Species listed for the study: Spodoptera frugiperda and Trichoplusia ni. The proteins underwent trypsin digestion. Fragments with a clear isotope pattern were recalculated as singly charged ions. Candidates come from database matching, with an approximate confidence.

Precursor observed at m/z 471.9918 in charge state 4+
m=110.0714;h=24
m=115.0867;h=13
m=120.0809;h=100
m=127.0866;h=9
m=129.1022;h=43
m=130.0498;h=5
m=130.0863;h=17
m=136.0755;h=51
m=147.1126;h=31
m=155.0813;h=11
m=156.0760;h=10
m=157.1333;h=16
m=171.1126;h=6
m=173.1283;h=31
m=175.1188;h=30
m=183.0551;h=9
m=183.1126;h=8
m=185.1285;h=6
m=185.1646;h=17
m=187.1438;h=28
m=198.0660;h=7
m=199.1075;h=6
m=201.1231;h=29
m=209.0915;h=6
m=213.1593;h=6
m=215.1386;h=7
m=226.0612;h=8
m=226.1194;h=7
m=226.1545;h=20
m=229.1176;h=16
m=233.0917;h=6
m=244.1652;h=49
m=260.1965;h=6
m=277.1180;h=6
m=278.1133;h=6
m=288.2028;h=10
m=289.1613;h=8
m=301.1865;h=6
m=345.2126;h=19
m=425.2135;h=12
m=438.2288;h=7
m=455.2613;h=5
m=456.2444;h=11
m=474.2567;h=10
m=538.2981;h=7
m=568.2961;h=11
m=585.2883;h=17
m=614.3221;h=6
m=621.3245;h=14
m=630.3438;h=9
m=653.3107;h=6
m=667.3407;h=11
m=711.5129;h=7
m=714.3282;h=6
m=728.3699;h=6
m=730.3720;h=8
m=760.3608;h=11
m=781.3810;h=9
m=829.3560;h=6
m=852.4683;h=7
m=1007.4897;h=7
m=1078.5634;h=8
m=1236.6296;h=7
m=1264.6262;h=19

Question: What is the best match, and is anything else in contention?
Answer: KPQDNLRPEGEFETPK (0.99)

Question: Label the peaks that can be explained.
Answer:
120.0809 → immonium F
129.1022 → y1-H2O
130.0863 → y1-NH3
147.1126 → y1
226.1194 → b4-H2O++
226.1545 → b2
229.1176 → y4-NH3++
244.1652 → y2
345.2126 → y3
456.2444 → y4-H2O
474.2567 → y4
568.2961 → b10++
621.3245 → y5
852.4683 → b7
1078.5634 → b9
1236.6296 → a11
1264.6262 → b11

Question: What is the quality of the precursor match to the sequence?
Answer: Computed m/z 471.9917, giving +0.2 ppm error.

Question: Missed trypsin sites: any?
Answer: No.

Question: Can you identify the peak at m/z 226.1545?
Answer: For m/z 226.1545, the assignment is b2: the first 2 residues (KP), charge 1+.

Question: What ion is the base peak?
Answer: The ion observed at m/z 120.0809 is immonium F. It represents the immonium ion of phenylalanine.